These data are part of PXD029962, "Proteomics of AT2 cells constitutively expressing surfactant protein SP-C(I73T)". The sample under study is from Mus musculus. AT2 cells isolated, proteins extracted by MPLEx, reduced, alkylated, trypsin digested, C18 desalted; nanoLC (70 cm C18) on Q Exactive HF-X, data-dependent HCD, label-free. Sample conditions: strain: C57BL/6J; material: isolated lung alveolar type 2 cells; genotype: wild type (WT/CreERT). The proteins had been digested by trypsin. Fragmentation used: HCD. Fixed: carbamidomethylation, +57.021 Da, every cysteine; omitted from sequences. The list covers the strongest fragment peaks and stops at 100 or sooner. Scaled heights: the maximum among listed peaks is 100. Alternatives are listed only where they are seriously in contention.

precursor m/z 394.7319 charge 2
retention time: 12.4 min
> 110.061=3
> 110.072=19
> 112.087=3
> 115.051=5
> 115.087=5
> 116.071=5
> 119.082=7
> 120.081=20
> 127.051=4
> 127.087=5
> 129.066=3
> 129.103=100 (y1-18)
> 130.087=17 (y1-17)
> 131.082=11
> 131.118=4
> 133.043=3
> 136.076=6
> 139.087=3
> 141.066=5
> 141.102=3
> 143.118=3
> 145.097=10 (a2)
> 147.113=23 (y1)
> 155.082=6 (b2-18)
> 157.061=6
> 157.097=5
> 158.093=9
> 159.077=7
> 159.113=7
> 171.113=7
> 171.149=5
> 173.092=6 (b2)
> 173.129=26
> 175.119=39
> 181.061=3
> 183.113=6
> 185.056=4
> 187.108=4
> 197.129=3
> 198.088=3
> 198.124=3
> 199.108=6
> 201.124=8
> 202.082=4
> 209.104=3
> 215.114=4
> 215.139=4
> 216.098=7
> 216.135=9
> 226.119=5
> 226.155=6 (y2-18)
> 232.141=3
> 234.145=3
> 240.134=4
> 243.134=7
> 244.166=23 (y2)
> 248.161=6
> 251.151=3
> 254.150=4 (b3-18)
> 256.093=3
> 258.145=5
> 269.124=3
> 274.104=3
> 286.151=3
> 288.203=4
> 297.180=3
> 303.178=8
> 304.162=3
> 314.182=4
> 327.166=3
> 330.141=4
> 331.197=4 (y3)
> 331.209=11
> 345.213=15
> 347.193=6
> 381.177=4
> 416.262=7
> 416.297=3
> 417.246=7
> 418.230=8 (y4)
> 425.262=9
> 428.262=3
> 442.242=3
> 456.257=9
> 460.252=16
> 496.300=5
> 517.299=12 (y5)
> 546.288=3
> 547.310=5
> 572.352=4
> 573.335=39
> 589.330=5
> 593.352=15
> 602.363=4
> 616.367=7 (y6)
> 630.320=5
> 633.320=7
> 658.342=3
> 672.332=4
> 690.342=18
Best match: ATVVSSPK (confidence 0.90)
Chemical formula: C34H61N9O12; Monoisotopic mass: 787.4440 Da; Mass error: +6.7 ppm; Intensity explained: 28%; Backbone bonds with an ion: 6 of 7; Observed mass: 787.449 Da; Residues the ladder does not order: A1-T2